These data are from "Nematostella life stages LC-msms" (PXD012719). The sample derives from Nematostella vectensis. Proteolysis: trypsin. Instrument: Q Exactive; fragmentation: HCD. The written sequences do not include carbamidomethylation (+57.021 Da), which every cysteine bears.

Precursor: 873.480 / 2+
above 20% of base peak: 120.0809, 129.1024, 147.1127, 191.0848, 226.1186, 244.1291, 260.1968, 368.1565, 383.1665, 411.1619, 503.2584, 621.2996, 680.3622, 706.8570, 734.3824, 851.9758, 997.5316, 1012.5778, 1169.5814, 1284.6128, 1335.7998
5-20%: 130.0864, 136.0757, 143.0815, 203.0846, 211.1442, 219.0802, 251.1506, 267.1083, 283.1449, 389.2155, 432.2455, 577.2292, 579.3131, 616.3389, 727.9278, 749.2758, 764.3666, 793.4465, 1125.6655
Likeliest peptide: (+43.01)-TEHPLLPVTVINGGQK
Confidence: speculative, 35%
Other possibilities: none of these (fair, 65%)
Assignments: y1-H2O (129.1024); y1-NH3 (130.0864); y1 (147.1127); int(PL) (211.1442); int(EH) (267.1083); a3 (383.1665); y4 (389.2155); b3 (411.1619); y5 (503.2584); y6 (616.3389); b5 (621.2996); y14-H2O²⁺ (727.9278); b6 (734.3824); y10 (1012.5778); y11 (1125.6655); y13 (1335.7998)